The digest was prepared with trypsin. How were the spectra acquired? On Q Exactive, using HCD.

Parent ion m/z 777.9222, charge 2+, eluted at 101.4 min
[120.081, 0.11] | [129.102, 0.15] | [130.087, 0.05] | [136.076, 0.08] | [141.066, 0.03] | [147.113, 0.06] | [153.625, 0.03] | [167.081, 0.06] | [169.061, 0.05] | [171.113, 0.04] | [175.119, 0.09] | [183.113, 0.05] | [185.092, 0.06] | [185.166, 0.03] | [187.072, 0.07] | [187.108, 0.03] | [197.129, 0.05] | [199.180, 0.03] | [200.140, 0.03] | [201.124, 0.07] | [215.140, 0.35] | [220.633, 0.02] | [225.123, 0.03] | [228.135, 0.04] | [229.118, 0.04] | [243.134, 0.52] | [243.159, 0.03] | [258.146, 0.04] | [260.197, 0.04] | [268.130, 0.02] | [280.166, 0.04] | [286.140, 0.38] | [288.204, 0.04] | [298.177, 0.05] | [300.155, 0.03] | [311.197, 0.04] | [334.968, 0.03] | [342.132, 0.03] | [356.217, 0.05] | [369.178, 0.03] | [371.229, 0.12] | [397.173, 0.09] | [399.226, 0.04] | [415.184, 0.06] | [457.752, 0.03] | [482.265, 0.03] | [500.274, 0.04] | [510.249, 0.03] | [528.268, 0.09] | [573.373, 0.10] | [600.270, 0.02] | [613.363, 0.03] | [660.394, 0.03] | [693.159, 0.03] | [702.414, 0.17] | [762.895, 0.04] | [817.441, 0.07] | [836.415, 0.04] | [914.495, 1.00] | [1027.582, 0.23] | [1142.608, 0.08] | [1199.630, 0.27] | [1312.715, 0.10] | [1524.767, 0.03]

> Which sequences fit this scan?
{"IEIGDLPDETAIIR": "99%"}

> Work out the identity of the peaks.
171.113 = IG internal, 175.119 = y1, 201.124 = DL-CO internal, 215.140 = a2, 225.123 = b2-H2O, 229.118 = DL internal, 243.134 = b2, 286.140 = IGD internal, 288.204 = y2, 300.155 = EIG internal, 342.132 = PDE internal, 356.217 = b3, 399.226 = IGDL internal, 415.184 = EIGD internal, 457.752 = y8(2+), 500.274 = a5, 528.268 = b5, 573.373 = y5, 702.414 = y6, 817.441 = y7, 914.495 = y8, 1027.582 = y9, 1142.608 = y10, 1199.630 = y11, 1312.715 = y12